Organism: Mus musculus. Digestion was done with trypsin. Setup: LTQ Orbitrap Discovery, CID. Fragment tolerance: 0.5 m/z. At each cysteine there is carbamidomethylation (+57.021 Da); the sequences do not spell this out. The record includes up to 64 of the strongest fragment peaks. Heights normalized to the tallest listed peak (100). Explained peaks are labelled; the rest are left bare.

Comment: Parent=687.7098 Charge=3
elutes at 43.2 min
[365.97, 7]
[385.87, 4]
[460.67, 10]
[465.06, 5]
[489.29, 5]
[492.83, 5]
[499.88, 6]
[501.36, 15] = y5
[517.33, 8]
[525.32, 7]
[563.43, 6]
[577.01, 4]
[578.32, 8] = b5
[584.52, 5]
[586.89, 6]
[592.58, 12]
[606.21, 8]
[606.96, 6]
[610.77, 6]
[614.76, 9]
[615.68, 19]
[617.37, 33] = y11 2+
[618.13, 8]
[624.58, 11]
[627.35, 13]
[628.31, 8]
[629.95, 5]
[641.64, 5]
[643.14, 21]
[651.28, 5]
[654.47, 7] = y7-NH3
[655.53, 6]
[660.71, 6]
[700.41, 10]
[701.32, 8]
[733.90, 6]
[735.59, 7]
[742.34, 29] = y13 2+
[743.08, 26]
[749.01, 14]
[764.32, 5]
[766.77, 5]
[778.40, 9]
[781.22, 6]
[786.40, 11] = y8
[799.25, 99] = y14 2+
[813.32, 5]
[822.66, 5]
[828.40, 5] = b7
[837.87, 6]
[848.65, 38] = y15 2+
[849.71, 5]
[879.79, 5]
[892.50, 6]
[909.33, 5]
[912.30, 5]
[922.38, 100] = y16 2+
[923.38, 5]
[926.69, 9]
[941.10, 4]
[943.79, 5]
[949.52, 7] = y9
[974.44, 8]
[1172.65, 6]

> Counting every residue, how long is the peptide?
Residues: 18.

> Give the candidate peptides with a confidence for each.
AM(ox)FVLLHRQYDGIGGLVR
Posterior probability: 99%

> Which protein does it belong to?
Ryanodine receptor 2 (Ryr2, E9Q401), residues 2082 to 2099.

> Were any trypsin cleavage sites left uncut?
1 missed, following R8.

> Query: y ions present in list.
y5, y8, y9, y11, y13, y14, y15 and y16.